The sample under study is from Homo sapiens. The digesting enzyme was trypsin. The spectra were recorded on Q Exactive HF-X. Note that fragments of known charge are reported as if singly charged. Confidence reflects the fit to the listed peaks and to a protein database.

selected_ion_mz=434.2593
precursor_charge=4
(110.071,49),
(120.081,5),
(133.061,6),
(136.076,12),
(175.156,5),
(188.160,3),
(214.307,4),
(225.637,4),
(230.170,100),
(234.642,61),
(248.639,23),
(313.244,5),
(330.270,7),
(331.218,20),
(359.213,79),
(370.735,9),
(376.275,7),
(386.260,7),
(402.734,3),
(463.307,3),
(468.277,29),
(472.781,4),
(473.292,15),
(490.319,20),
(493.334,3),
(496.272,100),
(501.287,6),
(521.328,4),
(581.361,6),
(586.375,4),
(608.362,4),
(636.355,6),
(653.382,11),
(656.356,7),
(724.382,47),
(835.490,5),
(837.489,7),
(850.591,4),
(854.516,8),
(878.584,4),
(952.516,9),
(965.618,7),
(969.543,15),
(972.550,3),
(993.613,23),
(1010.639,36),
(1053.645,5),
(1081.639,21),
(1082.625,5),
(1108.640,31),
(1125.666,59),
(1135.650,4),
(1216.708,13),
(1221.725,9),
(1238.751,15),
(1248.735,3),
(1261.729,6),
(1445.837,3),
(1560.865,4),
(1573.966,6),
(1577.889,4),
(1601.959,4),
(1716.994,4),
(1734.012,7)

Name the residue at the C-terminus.
Asparagine (N)

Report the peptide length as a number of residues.
Its length is 8 residues.

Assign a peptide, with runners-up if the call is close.
[TMT6plex]-EHIDK[TMT6plex]YK[TMT6plex]N
Match probability: 99%
Lower-ranked matches: none close

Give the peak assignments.
imm. H	110.071
y1+	133.061
imm. Y	136.076
cleaved tag	230.170
b2++	248.639
a1+	331.218
b1+	359.213
a2+	468.277
y2-NH3+	473.292
y2+	490.319
internal K[TMT6plex]Y-CO	493.334
b2+	496.272
internal K[TMT6plex]Y	521.328
a3+	581.361
internal IDK[TMT6plex]	586.375
y3-NH3+	636.355
y3+	653.382
b4+	724.382
internal K[TMT6plex]YK[TMT6plex]	878.584
y4-NH3+	993.613
y4+	1010.639
a5+	1053.645
b5+	1081.639
y5-NH3+	1108.640
y5+	1125.666
y6-NH3+	1221.725
y6+	1238.751
a7+	1573.966
b7+	1601.959
precursor+	1734.012

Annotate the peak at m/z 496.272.
Ion: b2+. m/z: 496.272. Corresponds to the first 2 residues (EH), charge 1+.

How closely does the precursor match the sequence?
Against the calculated m/z of 434.2593, the error is 0.0 ppm.

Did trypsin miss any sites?
Yes: after K5 and K7 (2 in all).